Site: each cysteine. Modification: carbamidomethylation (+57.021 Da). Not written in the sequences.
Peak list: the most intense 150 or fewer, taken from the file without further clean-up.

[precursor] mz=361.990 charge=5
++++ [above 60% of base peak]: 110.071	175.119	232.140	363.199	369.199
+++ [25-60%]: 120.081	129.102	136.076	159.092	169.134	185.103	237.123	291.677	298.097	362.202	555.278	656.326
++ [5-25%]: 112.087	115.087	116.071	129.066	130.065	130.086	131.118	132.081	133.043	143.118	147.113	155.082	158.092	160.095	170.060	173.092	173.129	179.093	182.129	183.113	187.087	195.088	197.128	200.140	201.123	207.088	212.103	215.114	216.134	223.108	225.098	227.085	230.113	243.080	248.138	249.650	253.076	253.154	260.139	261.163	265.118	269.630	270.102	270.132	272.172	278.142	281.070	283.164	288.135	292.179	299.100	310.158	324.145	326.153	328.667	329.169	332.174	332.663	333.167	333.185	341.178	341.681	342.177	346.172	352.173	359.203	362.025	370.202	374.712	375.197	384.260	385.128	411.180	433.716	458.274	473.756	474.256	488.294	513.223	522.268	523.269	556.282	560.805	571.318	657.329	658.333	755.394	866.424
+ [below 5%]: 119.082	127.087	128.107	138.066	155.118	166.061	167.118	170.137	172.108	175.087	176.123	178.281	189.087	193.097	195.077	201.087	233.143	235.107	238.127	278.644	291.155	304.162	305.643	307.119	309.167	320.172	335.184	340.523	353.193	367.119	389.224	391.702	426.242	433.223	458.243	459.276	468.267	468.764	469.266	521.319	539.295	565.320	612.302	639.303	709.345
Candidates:
  ICHSKPVTQVTWHGR (prob. 99%)
Modified residues: only the fixed ones | Theoretical neutral mass: 1804.9155 Da | Matched intensity: 38% | Cleavages seen: 7 of 14 | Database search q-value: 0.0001 | From protein: Ribosome biogenesis protein BOP1 (Bop1, P97452) | Residues: 517-531 | Organism: Mus musculus | Neutral mass: 1804.914 Da
Ions assigned: imm(H) = 110.071 | imm(R-NH3) = 112.087 | imm(C(cam)) = 133.043 | y1-NH3 = 158.092 | imm(W) = 159.092 | imm(W) iso1 = 160.095 | y1 = 175.119 | y1 iso1 = 176.123 | y3 2+ = 185.103 | y2-NH3 = 215.114 | y2 = 232.140 | y2 iso1 = 233.143 | y4-NH3 2+ = 269.630 | y4-NH3 2+ iso1 = 270.132 | y4 2+ = 278.142 | y4 2+ iso1 = 278.644 | y5 2+ = 328.667 | y5 2+ iso1 = 329.169 | HSK-H2O internal = 335.184 | y3-NH3 = 352.173 | HSK internal = 353.193 | CHS-H2O internal = 367.119 | y3 = 369.199 | y3 iso1 = 370.202 | CHS internal = 385.128 | b3 = 411.180 | y7-H2O 2+ = 433.223 | y7-NH3 2+ = 433.716 | CHSK internal = 513.223 | y4 = 555.278 | y4 iso1 = 556.282 | y5-NH3 = 639.303 | y5 = 656.326 | y5 iso1 = 657.329 | y5 iso2 = 658.333 | y6 = 755.394 | y7-NH3 = 866.424

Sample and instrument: This one is from Mus musculus. Protease used: trypsin. Run on LTQ Orbitrap, fragmented with HCD.